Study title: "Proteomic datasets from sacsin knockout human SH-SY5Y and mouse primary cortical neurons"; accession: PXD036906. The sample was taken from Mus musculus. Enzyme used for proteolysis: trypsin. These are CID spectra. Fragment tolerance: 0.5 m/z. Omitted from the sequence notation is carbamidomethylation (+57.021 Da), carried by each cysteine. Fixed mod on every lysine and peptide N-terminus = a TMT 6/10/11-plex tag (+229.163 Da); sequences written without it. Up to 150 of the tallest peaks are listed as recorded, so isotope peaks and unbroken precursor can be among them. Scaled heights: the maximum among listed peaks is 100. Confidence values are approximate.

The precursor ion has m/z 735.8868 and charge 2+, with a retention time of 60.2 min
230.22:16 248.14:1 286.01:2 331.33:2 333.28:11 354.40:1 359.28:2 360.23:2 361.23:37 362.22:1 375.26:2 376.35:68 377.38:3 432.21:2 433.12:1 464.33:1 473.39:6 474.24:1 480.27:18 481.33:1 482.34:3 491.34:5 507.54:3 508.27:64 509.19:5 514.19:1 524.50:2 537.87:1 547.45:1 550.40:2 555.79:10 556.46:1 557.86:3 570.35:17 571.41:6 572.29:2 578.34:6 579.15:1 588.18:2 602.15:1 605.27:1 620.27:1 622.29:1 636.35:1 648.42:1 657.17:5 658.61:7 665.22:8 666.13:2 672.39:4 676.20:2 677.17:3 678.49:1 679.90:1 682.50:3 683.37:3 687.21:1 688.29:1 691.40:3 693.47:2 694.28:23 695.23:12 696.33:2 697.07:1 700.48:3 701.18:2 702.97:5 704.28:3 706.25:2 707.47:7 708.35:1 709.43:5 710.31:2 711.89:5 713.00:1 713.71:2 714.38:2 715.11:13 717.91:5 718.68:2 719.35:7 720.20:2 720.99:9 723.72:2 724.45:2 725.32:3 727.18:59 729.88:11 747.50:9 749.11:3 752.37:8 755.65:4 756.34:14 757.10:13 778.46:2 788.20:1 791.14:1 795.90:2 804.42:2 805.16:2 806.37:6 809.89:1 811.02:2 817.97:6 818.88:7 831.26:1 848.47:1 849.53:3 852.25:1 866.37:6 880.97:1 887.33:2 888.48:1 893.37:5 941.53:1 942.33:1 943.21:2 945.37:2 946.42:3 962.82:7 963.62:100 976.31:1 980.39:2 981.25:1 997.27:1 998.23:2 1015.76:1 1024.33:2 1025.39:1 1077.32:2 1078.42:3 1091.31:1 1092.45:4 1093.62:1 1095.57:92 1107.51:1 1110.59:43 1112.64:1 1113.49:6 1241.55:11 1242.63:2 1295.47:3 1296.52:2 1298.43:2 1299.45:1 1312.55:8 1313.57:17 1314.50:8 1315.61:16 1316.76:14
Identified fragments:
m/z 376.35: y1
m/z 491.34: y2
m/z 578.34: y3
m/z 752.37: y5
m/z 963.62: y7
m/z 482.34: y7++
m/z 1110.59: y8
m/z 555.79: y8++
m/z 361.23: b1
m/z 508.27: b2
m/z 719.35: b4
m/z 806.37: b5
m/z 1095.57: b8
m/z 359.28: y1-NH3
m/z 849.53: y6-NH3
m/z 946.42: y7-NH3
m/z 1078.42: b8-NH3
m/z 333.28: a1
m/z 480.27: a2
m/z 691.40: a4
m/z 727.18: parent-H2O++
m/z 362.22: b1 M+1
m/z 377.38: y1 M+1
m/z 509.19: b2 M+1
m/z 579.15: y3 M+1
m/z 720.20: b4 M+1
Shortlist: {"MFPNSSSDK": "near certain, 99%"}
Modifications: only the fixed ones | Molecular formula: C58[13C]8H105N13[15N]2O20S | Calculated monoisotopic mass: 1469.7590 Da | Mass error: +0.0 ppm | Matched intensity: 54% | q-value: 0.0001 | Protein match: SLIT-ROBO Rho GTPase-activating protein 3 (Srgap3, Q812A2) | Residues: 1087-1095 | Species: Mus musculus | Neutral mass: 1469.759 Da